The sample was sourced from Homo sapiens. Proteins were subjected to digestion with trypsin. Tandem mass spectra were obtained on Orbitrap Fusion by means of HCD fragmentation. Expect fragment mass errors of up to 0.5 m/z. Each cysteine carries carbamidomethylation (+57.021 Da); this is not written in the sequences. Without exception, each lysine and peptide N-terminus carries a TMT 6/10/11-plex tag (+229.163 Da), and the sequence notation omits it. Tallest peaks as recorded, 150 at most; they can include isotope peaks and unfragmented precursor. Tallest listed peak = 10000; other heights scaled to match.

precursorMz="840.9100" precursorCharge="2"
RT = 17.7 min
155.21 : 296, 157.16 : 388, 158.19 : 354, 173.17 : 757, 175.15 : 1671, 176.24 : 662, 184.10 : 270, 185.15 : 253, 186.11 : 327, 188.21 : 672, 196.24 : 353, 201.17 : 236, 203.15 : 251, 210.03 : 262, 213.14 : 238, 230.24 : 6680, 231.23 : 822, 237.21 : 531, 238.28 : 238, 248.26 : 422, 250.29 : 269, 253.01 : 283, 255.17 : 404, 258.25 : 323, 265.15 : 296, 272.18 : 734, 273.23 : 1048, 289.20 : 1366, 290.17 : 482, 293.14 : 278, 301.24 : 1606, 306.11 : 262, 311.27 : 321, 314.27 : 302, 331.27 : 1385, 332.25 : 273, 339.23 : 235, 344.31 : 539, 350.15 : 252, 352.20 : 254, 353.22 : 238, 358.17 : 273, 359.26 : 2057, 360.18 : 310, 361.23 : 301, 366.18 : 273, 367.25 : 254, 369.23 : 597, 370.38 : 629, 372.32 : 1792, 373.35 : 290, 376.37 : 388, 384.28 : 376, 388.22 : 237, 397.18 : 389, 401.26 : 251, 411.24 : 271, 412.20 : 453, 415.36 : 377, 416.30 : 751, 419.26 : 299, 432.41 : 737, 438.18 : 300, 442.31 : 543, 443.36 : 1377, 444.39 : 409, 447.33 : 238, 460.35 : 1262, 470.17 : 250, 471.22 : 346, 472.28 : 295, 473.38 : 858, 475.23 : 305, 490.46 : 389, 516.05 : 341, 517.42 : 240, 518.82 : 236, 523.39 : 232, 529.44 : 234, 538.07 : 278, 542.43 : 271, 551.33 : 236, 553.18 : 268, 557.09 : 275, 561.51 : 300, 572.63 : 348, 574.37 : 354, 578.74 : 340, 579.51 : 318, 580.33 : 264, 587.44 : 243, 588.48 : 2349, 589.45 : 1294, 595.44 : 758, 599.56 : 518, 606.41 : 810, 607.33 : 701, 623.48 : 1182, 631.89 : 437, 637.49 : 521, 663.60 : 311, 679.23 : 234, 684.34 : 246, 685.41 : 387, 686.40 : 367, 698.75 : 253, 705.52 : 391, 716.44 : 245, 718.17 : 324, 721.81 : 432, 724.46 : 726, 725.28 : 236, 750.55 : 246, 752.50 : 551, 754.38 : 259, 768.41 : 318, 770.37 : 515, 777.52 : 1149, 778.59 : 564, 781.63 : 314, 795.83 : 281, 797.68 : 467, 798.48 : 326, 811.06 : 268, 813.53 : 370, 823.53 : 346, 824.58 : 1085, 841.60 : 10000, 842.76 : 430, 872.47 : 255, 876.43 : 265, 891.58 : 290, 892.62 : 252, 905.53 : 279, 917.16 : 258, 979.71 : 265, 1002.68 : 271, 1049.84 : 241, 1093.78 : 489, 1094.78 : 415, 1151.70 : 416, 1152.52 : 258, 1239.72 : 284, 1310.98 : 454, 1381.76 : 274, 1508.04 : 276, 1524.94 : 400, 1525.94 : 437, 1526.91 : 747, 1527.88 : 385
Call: AAAYGNNSDGIENR
Assignment confidence: almost certain, 99%
PTMs: only the fixed ones
Chemical formula: C66[13C]4H110N21[15N]O26
Theoretical neutral mass: 1679.8066 Da
Bond coverage: 8 of 13
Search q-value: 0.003
Specificity: one end was not made by the enzyme
Order taken from the database: G5-N6, S8-E12
Matched peaks:
588.48,b_4-H2O or y_5
372.32,b_2
175.15,y_1
301.24,b_1
443.36,b_3
289.20,y_2
777.52,b_6
273.23,a_1
606.41,b_4
272.18,y_2-NH3
778.59,b_6+i
344.31,a_2
444.39,b_3+i
157.16,y_1-H2O
685.41,y_6-H2O
415.36,a_3
373.35,b_2+i
891.58,b_7
401.26,y_3-NH3